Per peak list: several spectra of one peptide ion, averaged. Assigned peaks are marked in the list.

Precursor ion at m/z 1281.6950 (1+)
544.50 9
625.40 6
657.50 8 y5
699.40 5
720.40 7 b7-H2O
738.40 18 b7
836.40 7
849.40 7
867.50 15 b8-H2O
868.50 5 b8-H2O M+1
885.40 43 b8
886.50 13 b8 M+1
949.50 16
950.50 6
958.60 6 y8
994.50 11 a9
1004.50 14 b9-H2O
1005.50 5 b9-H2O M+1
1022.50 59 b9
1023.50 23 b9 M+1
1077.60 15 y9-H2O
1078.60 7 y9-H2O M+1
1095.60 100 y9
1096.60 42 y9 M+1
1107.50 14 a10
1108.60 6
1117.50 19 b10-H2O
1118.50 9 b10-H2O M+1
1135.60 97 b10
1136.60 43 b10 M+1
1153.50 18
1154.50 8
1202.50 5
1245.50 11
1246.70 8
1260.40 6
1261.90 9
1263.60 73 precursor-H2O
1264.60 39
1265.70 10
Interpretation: ADHSTLLFHLK
Estimated probability: 0.99
Modifications: none
Molecular formula: C59H92N16O16
Cleavages seen: 7 of 10
Protein match: Asialoglycoprotein receptor 2 (Asgr2, P08290)
Position in protein: 136-146

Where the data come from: Sample species: Rattus norvegicus. Fragmentation technique: CID. Fragment masses are of low resolution, good to about 0.5 m/z.